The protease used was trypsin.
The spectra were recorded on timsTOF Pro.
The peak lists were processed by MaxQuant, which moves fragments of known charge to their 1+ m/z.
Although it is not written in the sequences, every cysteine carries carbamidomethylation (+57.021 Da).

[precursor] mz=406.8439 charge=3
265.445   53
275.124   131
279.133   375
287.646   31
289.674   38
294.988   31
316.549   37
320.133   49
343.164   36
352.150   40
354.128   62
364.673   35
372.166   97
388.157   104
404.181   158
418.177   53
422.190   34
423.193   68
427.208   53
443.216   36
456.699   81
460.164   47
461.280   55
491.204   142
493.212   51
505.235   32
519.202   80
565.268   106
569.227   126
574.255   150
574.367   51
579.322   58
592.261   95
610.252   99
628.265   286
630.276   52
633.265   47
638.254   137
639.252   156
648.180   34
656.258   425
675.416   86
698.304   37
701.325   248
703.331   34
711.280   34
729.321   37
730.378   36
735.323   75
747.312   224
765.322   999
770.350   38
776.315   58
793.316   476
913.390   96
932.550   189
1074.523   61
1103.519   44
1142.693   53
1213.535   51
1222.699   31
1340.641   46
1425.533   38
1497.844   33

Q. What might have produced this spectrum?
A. HHFM(ox)SHFPY
P(correct): 99%

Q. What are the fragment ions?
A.
| m/z | ion |
|---|---|
| 275.124 | b2 |
| 279.133 | y2 |
| 372.166 | internal SHF |
| 388.157 | b6-H2O^2 |
| 404.181 | b3-H2O |
| 422.190 | b3 |
| 519.202 | internal HFM(ox)S |
| 569.227 | b4 |
| 592.261 | b5-CH4SO |
| 628.265 | a5 |
| 638.254 | b5-H2O |
| 656.258 | b5 |
| 729.321 | b6-CH4SO |
| 765.322 | a6 |
| 793.316 | b6 |

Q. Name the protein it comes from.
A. Testis-expressed protein 10 (Tex10, Q3URQ0), residues 392 to 400.

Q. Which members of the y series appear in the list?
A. y2.